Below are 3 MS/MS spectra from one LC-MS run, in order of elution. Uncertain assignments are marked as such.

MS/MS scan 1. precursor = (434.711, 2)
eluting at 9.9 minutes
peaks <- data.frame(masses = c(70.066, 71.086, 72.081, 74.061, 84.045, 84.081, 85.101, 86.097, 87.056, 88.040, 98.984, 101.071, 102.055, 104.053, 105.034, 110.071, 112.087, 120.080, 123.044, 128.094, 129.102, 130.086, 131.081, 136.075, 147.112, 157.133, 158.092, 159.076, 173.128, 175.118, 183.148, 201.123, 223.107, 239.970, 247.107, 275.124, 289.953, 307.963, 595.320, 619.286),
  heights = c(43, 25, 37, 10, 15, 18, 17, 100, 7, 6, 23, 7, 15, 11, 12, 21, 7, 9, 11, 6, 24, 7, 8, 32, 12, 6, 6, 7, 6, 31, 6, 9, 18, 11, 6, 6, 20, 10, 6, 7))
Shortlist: unknown

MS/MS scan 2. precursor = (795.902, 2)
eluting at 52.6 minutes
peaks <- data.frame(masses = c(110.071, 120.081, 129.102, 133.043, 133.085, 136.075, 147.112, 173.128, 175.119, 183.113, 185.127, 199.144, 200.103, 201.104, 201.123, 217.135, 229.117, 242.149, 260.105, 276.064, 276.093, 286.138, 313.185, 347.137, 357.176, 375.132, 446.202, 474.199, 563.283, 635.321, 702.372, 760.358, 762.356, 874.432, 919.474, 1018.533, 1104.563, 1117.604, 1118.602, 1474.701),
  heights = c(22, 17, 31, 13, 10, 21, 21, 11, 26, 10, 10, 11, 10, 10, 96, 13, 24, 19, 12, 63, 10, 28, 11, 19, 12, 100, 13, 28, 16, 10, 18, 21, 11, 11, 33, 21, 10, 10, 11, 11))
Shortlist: {"C[+57.0215]DVVVVGGGISGMAAAK": "90%"}
Monoisotopic mass: 1589.7905 Da
Matched intensity: 59%
Protein's organism: Homo sapiens
Assignments: y1-H2O 129.102 | a1 133.043 | y1 147.112 | int VV 199.144 | y2-NH3 201.123 | int GMA 260.105 | b2 276.064 | int VVGG 313.185 | a3 347.137 | b3 375.132 | a4 446.202 | b4 474.199 | y7 635.321 | y11 919.474 | y12 1018.533 | y13 1117.604 | y13 M+1 1118.602

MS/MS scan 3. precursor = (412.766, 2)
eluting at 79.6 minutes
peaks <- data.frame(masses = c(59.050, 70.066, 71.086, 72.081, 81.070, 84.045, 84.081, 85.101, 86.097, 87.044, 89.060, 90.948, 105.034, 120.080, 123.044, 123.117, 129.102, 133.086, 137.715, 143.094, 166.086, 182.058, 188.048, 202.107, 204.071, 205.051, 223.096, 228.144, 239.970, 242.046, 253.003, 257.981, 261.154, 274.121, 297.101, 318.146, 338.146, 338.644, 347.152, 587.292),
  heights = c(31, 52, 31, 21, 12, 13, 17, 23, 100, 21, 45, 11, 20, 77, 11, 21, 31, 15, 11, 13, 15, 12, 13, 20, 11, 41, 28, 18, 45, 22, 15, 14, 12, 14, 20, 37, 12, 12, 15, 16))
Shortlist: no peptide assigned

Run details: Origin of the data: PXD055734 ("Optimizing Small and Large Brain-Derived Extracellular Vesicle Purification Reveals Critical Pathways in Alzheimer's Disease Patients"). Sample: Homo sapiens. The sample: material: brain-derived extracellular vesicles (prefrontal cortex, post-mortem); clinical group: Alzheimer's disease; extract: enriched-large extracellular vesicles; brain dissociation enzyme: collagenase. Digestion enzyme: trypsin. Instrument: Q Exactive (fragmentation by HCD).